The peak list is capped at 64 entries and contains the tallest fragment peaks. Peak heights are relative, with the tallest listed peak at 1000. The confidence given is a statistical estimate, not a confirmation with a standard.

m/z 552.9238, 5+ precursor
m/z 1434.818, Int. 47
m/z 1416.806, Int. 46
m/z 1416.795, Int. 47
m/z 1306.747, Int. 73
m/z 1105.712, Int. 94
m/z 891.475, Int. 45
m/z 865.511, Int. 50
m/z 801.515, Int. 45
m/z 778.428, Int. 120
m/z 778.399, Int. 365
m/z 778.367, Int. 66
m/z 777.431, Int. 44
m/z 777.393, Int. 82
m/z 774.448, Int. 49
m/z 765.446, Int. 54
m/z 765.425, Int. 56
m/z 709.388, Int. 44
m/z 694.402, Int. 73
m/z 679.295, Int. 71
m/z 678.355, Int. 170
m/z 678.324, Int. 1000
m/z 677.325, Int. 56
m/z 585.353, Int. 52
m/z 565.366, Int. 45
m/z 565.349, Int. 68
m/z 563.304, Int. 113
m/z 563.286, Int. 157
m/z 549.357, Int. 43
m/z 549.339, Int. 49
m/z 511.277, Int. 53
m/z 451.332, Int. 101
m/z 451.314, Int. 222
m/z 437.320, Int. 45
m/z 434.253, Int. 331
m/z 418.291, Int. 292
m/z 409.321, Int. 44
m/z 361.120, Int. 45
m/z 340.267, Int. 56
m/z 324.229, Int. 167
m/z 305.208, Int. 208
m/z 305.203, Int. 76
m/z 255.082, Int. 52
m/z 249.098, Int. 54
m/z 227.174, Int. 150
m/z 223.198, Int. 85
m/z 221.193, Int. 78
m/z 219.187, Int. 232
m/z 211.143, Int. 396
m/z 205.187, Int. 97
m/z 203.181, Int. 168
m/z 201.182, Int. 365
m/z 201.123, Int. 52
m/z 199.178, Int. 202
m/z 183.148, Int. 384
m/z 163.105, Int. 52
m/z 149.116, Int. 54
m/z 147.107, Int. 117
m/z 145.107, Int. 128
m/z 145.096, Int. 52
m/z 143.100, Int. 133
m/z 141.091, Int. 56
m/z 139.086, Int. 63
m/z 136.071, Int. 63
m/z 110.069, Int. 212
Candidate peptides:
1. (+304.21)-EEDVPLIIIQHNDGK(+304.21)K(+304.21)	99%
Molecular formula: C102[13C]21H206N31[15N]3O36; Calculated mass: 2759.5950 Da; Mass error: -4.5 ppm; Intensity explained: 33%; Protein's organism: Arachis hypogaea; Order not shown by the fragments: P5-I8, N12-K15
Marked peaks:
- 451.314: y_1 +K(+304.21)
- 585.353: y_5^2
- 1306.747: y_6 +H
- 1434.818: y_7 +Q
- 774.448: y_8^2 +I
- 434.253: b_1 +(+304.21)-E
- 563.304: b_2 +E
- 678.324: b_3 +D
- 777.393: b_4 +V
- 1416.806: y_7-18
- 709.388: y_7-17^2
- 765.446: y_8-18^2
- 324.229: internal-PLI
- 110.069: immonium H
- 305.208: cleaved tag

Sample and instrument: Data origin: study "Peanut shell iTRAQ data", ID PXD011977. Organism of origin: Arachis hypogaea. Recorded for this sample: run type: fraction series; material: shell; extract: high-pH reversed-phase peptide fraction; itraq channels: mixed treatment conditions. Enzymatic digestion was performed using trypsin. The peptides were measured on TripleTOF 5600.